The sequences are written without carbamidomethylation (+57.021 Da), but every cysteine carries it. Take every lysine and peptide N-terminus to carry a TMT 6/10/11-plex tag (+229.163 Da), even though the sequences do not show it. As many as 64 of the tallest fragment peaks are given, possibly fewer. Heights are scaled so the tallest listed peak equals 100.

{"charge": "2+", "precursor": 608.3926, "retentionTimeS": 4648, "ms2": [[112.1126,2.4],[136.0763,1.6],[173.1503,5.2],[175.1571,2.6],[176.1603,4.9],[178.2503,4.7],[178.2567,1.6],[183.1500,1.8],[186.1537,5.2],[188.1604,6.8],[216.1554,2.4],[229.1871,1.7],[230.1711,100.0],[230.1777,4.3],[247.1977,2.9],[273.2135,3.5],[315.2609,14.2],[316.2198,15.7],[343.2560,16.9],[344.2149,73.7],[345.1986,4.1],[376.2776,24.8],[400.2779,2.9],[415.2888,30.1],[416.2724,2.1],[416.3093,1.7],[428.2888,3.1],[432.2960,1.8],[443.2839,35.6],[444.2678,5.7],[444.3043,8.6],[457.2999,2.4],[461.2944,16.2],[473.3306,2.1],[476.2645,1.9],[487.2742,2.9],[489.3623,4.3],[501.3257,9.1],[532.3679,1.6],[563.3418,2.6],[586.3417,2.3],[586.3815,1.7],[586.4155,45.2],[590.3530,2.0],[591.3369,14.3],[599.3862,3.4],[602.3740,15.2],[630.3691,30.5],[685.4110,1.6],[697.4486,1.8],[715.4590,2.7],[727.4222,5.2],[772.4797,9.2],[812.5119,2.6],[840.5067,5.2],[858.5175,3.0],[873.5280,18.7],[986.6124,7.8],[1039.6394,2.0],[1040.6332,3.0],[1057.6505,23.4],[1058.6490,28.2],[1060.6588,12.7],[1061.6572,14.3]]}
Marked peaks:
230.1711: whole tag
586.4155: y3
630.3691: b4
376.2776: y1
873.5280: y6
343.2560: b1
602.3740: a4
315.2609: a1
772.4797: y5
501.3257: b3
444.3043: b2
727.4222: b5
840.5067: b6
489.3623: y2
599.3862: precursor-H2O++
715.4590: y4
812.5119: a6
473.3306: a3
697.4486: y4-H2O
416.3093: a2
Top candidate: LTGEPLK
Assignment confidence: almost certain
PTMs: only the fixed ones
Monoisotopic mass: 1214.7640 Da
Bond coverage: 6 of 6
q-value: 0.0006
From protein: Pyridinium-3,5-bisthiocarboxylic acid mononucleotide nickel insertion protein (larC, B8G2K7)
Species: Desulfitobacterium hafniense
Precursor neutral mass: 1214.771 Da

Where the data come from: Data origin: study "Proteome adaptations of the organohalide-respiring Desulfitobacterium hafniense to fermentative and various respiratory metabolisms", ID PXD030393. The sample was obtained from Desulfitobacterium hafniense DCB-2. Conditions of this sample: strain: DCB-2; material: cells; extract: OFF-Gel peptide fraction; fraction: 06. Digest: trypsin. Fragmentation was carried out by HCD, with Orbitrap Fusion Lumos as the instrument.